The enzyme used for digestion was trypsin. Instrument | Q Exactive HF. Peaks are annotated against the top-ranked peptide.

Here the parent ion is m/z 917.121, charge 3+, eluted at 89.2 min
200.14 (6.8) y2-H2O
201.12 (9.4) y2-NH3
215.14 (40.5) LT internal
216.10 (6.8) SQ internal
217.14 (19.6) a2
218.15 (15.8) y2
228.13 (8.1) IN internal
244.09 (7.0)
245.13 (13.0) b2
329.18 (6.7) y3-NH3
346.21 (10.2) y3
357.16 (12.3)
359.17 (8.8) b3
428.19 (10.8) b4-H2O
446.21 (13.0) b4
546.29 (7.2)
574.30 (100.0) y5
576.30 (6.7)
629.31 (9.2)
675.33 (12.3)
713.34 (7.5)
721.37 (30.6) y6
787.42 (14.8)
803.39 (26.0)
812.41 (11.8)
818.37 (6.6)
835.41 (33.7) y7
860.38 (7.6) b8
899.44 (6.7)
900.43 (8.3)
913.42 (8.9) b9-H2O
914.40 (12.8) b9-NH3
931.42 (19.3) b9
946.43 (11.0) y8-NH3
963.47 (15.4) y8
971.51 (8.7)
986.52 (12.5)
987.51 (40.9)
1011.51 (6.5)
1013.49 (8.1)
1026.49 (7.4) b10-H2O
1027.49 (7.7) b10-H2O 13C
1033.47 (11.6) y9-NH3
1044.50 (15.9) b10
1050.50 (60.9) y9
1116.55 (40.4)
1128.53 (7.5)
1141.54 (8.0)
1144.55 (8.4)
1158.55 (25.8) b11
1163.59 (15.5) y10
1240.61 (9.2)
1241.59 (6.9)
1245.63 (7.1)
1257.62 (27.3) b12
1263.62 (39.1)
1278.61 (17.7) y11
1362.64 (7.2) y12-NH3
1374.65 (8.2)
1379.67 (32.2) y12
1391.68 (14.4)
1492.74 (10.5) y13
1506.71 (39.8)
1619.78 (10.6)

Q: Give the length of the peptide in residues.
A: The peptide has 25 residues.

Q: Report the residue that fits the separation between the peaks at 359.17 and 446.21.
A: It works out to 87.04, which fits serine (S) (residue mass 87.03).

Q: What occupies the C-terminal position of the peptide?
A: That is lysine (K).

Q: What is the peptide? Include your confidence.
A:
- IMNSPTSEAINVLTDISQNFPMQAK (0.99)